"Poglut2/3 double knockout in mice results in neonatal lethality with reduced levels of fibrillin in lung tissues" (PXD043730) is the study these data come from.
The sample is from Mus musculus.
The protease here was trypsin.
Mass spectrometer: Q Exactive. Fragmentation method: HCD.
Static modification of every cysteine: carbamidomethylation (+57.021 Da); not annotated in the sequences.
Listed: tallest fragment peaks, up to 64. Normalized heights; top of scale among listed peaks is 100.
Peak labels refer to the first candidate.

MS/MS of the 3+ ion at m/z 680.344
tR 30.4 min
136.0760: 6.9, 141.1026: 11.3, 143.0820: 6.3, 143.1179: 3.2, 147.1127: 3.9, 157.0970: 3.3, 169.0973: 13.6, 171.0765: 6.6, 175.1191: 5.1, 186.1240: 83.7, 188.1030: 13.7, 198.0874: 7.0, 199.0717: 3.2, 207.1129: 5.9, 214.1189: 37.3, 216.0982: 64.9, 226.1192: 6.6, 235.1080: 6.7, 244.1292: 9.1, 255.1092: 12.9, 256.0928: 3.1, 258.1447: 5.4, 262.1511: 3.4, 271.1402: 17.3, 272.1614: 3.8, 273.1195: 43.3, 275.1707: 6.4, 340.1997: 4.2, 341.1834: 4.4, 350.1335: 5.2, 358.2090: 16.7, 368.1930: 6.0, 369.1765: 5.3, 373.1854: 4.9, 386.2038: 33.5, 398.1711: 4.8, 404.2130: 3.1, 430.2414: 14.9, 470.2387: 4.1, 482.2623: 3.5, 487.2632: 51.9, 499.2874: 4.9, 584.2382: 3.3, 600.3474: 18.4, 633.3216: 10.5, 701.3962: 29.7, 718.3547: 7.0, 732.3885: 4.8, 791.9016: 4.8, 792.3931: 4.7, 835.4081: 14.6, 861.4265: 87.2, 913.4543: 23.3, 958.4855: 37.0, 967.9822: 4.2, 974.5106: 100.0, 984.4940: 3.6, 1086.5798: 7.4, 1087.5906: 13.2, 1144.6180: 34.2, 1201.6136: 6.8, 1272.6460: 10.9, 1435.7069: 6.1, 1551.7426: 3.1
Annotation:
  147.11 y1
  633.32 y6
  732.39 y7
  861.43 y8
  974.51 y9
  1087.59 y10
  157.10 b2
  373.19 b4-H2O
  271.14 GNV internal
Hits:
  GVFSTCKGDLLEVTDGNVK, 85%
  anything else, 15%
Modifications: only the fixed ones
Calculated mass: 2038.0041 Da
Backbone bonds with an ion: 7 of 18
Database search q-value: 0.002
From protein: N-alpha-acetyltransferase 25, NatB auxiliary subunit (Naa25, Q8BWZ3)
Position in protein: 814-832
Protein's organism: Mus musculus
Measured neutral mass: 2038.010 Da
Stretches of unproven order: G1-V2, F3-D9, T14-V18